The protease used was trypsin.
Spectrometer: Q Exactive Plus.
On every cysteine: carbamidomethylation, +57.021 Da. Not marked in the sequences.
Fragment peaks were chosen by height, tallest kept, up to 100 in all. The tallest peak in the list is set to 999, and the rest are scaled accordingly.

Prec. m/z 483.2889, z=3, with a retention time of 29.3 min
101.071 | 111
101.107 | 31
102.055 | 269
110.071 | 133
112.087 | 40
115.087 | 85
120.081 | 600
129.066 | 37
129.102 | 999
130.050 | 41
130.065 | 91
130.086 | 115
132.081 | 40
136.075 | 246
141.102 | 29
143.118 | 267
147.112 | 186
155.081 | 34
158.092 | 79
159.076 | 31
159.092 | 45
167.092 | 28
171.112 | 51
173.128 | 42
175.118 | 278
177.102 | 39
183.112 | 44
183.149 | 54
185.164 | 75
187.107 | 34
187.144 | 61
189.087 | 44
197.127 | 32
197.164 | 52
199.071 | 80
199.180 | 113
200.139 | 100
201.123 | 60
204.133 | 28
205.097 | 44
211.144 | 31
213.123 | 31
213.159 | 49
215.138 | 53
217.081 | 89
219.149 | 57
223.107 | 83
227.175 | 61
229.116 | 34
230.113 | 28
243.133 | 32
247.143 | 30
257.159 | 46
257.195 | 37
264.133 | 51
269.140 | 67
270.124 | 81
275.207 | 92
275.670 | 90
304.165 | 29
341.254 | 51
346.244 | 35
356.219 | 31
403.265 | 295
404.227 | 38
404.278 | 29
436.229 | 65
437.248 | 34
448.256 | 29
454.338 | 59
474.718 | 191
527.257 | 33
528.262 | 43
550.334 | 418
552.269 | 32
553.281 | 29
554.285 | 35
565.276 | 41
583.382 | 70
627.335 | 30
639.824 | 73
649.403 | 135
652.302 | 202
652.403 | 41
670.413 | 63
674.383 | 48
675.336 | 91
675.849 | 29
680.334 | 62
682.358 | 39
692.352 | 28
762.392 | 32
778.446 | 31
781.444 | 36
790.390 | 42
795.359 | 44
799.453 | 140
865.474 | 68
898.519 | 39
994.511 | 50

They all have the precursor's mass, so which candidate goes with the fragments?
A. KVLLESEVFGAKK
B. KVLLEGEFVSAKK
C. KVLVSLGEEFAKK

(A)
How many b and y ions does each candidate match? 16 for A, 8 for B and 4 for C.

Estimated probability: 99%
Marked peaks:
a1 101.107
E immonium 102.055
F immonium 120.081
y1-H2O 129.102
y1-NH3 130.086
y1 147.112
b2-NH3 211.144
internal GAK 257.159
y2-H2O 257.195
y2 275.207
y5²⁺ 275.670
internal VFG 304.165
b3 341.254
y3 346.244
internal LLE 356.219
y4 403.265
internal FGAK 404.227
b4 454.338
y5 550.334
b5 583.382
y6 649.403
b6-H2O 652.403
b6 670.413
y7 778.446
b7-H2O 781.444
b7 799.453
y8 865.474
b8 898.519
y9 994.511